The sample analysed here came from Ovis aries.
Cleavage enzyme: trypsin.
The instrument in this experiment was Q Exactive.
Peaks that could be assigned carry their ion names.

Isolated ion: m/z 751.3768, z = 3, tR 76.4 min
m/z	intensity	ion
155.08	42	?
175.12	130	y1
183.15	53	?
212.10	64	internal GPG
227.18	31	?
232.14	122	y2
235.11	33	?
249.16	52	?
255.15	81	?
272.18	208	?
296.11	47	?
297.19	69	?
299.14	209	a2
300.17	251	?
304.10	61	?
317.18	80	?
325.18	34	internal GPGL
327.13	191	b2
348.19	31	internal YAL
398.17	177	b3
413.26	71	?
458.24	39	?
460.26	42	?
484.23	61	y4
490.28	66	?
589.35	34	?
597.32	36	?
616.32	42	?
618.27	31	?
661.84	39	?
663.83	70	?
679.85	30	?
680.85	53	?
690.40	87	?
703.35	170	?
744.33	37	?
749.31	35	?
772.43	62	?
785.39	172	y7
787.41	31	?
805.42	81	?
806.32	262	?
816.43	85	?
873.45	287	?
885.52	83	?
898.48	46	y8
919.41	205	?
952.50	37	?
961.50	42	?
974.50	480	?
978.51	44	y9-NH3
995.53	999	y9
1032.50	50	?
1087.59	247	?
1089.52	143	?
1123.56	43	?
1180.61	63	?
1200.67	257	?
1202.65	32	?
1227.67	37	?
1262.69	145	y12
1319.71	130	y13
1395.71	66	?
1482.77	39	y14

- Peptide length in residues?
  A total of 20 residues.

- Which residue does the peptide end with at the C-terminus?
  R = arginine.

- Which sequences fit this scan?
  YYALVC[Carbamidomethyl]YGPGLPISTLHDGR - 99%

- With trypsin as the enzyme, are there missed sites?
  There are none.

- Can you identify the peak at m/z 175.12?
  The peak at m/z 175.12 is assigned to y1, which represents the last residue (R), charge 1+.

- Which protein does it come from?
  Prolyl endopeptidase FAP (JEQ12_009573, A0A836D957), residues 461 to 480 (shared; other genes: 1).